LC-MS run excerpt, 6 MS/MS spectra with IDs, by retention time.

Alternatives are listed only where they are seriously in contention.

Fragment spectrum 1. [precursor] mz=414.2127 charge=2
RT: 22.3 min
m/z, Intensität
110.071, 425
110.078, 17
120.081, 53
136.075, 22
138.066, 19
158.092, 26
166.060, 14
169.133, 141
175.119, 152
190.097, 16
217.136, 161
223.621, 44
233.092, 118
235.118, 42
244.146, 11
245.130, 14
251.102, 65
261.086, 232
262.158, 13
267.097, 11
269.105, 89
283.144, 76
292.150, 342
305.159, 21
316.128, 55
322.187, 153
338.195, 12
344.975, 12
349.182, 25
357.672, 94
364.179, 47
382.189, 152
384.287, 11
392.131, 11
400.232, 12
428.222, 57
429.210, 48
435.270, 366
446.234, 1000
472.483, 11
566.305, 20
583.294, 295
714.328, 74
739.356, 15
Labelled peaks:
y_1 175.119
y_3 349.182
y_4 446.234
y_4²⁺ 223.621
y_5 583.294
y_5²⁺ 292.150
y_6 714.328
y_6²⁺ 357.672
b_2 245.130
b_3 382.189
y_1-NH3 158.092
y_4-H2O 428.222
y_4-NH3 429.210
y_5-H2O²⁺ 283.144
b_3-H2O 364.179
a_2 217.136
int(HP) 235.118
int(MH) 269.105
imm H 110.071
Potential peptides:
- IMHPSSR [98%]
Intensity explained: 69%
Bonds covered: 5 of 6
Measured neutral mass: 826.411 Da

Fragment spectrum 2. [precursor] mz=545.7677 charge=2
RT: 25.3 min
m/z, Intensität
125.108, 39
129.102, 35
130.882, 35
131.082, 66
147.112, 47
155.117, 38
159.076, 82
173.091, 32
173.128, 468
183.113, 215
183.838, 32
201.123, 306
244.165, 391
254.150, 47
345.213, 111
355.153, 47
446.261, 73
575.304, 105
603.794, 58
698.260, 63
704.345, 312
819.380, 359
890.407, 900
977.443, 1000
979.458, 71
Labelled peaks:
y_1 147.112
y_2 244.165
y_3 345.213
y_4 446.261
y_5 575.304
y_6 704.345
y_7 819.380
y_8 890.407
y_9 977.443
b_2 201.123
y_1-H2O 129.102
b_2-H2O 183.113
b_3-H2O 254.150
a_2 173.128
int(SA-CO) 131.082
int(SA) 159.076
Potential peptides:
- LSADEETTPK [99%]
Intensity explained: 92%
Bonds covered: 9 of 9
Measured neutral mass: 1089.521 Da

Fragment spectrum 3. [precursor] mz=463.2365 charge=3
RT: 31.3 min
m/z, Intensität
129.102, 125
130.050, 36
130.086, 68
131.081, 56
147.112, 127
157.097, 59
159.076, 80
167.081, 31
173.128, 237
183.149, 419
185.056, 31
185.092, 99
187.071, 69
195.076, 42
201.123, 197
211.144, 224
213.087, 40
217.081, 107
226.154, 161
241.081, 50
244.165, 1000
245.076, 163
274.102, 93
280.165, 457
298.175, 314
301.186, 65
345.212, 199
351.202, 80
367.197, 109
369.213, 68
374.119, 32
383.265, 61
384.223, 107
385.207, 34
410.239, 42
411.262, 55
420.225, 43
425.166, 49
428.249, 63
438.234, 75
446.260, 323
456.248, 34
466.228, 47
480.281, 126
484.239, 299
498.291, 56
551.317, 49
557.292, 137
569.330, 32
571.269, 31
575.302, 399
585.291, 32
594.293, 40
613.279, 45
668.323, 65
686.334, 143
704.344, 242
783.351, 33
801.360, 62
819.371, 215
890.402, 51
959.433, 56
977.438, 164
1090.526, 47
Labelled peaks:
y_1 147.112
y_2 244.165
y_3 345.212
y_4 446.260
y_5 575.302
y_6 704.344
y_7 819.371
y_8 890.402
y_9 977.438
y_10 1090.526
y_11²⁺ 594.293
b_2 201.123
b_3 298.175
b_4 411.262
b_5 498.291
b_6 569.330
y_1-H2O 129.102
y_1-NH3 130.086
y_2-H2O 226.154
y_4-H2O 428.249
y_5-H2O 557.292
y_6-H2O 686.334
y_7-H2O 801.360
y_9-H2O 959.433
y_11-H2O²⁺ 585.291
b_3-H2O 280.165
b_5-H2O 480.281
b_6-H2O 551.317
a_2 173.128
a_4 383.265
int(SA-CO) 131.081
int(SP-CO) 157.097
int(SA) 159.076
int(SP-H2O) 167.081
int(PL-CO) 183.149
int(SP) 185.092
int(AD) 187.071
int(PL) 211.144
int(DE-CO) 217.081
int(DE) 245.076
int(SAD) 274.102
int(PLSA) 369.213
int(DEE) 374.119
int(SPLS) 385.207
int(PLSAD) 484.239
int(PLSADE) 613.279
Potential peptides:
- ISPLSADEETTPK [99%]
Intensity explained: 88%
Bonds covered: 11 of 12
Measured neutral mass: 1386.688 Da

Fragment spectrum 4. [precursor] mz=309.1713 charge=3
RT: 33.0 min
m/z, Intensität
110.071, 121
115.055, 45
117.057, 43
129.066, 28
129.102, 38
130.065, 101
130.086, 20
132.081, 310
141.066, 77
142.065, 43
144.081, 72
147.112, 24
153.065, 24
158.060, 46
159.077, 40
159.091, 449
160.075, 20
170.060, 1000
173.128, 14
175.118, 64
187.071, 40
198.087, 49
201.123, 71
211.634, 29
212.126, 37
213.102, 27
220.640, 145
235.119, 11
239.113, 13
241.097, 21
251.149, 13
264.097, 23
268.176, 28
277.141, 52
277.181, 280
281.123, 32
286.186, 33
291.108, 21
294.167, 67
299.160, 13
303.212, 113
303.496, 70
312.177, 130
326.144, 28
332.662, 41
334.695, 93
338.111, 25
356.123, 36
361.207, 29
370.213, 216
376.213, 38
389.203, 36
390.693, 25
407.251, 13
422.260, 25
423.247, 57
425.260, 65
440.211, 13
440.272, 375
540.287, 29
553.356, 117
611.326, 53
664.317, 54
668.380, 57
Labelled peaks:
y_1 147.112
y_2 303.212
y_3 440.272
y_3²⁺ 220.640
y_4 553.356
y_4²⁺ 277.181
y_5 668.380
y_5²⁺ 334.695
y_6²⁺ 370.213
y_1-H2O 129.102
y_1-NH3 130.086
y_2-NH3 286.186
y_3-H2O 422.260
y_3-NH3 423.247
y_3-NH3²⁺ 212.126
y_6-H2O²⁺ 361.207
precursor-NH3³⁺ 303.496
int(AD-CO) 159.077
int(AD) 187.071
int(IH) 251.149
int(HR) 294.167
int(IHR) 407.251
imm H 110.071
imm W 159.091
Potential peptides:
- WADIHRK [99%]
Intensity explained: 46%
Bonds covered: 6 of 6
Measured neutral mass: 924.492 Da

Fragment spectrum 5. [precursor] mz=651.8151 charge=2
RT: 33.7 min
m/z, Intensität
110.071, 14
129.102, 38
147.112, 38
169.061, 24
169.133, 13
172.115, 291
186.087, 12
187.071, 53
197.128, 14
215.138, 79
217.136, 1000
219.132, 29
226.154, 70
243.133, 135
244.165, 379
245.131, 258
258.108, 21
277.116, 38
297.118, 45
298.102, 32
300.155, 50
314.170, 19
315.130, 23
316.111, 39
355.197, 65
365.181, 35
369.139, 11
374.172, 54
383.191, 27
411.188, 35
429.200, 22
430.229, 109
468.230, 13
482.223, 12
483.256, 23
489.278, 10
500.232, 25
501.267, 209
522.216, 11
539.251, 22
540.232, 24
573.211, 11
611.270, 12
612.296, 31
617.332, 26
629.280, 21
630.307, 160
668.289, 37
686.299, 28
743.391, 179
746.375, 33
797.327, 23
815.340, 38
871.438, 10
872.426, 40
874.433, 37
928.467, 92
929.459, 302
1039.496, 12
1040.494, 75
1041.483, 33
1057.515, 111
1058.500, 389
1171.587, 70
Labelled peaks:
y_1 147.112
y_2 244.165
y_4 430.229
y_5 501.267
y_6 630.307
y_7 743.391
y_8 872.426
y_9 929.459
y_10 1058.500
y_11 1171.587
b_2 245.131
b_3 374.172
y_1-H2O 129.102
y_2-H2O 226.154
y_3-H2O 355.197
y_5-H2O 483.256
y_6-H2O 612.296
y_10-H2O 1040.494
a_2 217.136
int(EG-H2O) 169.061
int(EG) 187.071
int(LE-CO) 215.138
int(LE) 243.133
int(EAG) 258.108
int(EGQ[Deamidated]-H2O) 298.102
int(LEG) 300.155
int(LEA) 314.170
int(EGQ[Deamidated]) 316.111
int(LEGQ[Deamidated]) 429.200
Potential peptides:
- MLEGQ[Deamidated]LEAGEPK [99%]
Intensity explained: 76%
Bonds covered: 10 of 11
Measured neutral mass: 1301.616 Da

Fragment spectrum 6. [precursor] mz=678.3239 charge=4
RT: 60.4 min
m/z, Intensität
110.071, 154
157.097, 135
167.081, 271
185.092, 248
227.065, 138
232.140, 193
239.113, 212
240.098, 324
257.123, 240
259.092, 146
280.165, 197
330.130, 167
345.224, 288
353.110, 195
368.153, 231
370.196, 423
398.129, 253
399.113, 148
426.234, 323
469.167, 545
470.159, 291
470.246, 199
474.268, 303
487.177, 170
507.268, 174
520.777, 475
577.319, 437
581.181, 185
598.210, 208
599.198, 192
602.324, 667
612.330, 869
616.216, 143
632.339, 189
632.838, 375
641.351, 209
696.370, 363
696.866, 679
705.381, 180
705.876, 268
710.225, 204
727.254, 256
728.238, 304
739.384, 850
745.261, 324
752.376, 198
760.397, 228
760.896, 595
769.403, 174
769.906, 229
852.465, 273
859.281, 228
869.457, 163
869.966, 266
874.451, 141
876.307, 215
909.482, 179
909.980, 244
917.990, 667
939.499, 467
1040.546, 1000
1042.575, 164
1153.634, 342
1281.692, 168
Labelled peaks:
y_2 232.140
y_3 345.224
y_4 474.268
y_5 602.324
y_6 739.384
y_6²⁺ 370.196
y_7 852.465
y_8 939.499
y_8²⁺ 470.246
y_9 1040.546
y_9²⁺ 520.777
y_10 1153.634
y_10²⁺ 577.319
y_11 1281.692
y_11²⁺ 641.351
y_12²⁺ 705.381
y_13²⁺ 769.403
y_15²⁺ 869.457
y_16²⁺ 917.990
y_16³⁺ 612.330
b_6 616.216
b_7 745.261
b_8 876.307
y_11-H2O²⁺ 632.339
y_11-NH3²⁺ 632.838
y_12-H2O²⁺ 696.370
y_12-NH3²⁺ 696.866
y_13-H2O²⁺ 760.397
y_13-NH3²⁺ 760.896
y_16-NH3²⁺ 909.482
b_6-H2O 598.210
b_6-NH3 599.198
b_7-H2O 727.254
b_7-NH3 728.238
b_8-NH3 859.281
a_2 259.092
int(PS-CO) 157.097
int(PS-H2O) 167.081
int(PS) 185.092
int(QQ) 257.123
int(PSLQ) 426.234
imm H 110.071
y_12²⁺ 13C 705.876
y_13²⁺ 13C 769.906
y_15²⁺ 13C 869.966
y_16-NH3²⁺ 13C 909.980
Potential peptides:
- [Acetyl]-EDSNAGEMPSLQQQITSLHQELGR [99%]
Intensity explained: 80%
Bonds covered: 16 of 23
Measured neutral mass: 2709.266 Da

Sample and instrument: Biological source: Homo sapiens. Fragmentation by HCD.